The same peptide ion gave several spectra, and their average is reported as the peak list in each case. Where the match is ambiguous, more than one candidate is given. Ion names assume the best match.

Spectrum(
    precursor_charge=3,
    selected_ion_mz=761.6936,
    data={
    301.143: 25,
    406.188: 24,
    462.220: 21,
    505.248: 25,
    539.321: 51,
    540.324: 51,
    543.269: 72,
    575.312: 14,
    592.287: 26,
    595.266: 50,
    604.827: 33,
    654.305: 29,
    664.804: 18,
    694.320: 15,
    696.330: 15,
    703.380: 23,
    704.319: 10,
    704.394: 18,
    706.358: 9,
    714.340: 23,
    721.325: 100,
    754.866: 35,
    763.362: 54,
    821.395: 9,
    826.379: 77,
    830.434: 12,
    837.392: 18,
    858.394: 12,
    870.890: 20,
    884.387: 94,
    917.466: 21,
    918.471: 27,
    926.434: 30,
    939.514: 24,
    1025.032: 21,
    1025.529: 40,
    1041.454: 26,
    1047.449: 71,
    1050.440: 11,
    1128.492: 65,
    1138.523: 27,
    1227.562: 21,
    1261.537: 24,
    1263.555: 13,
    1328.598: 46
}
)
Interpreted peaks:
- y7, 721.325
- y8, 884.387
- b8, 826.379
- b5, 543.269
- y9, 1047.449
- y10-H2O, 1128.492
- internal PADPVD, 595.266
- y6, 592.287
- y5, 505.248
- b3, 301.143
- y4, 406.188
- y11, 1261.537
- y16(2+), 870.890
- y19(3+), 704.319
Plausible peptides:
* TAQLEPADPVDVYYESVGSDK (confidence 99%)
Modified residues: none | Share of listed intensity explained: 47%

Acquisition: The sample derives from Zea mays. Fragmentation used: CID.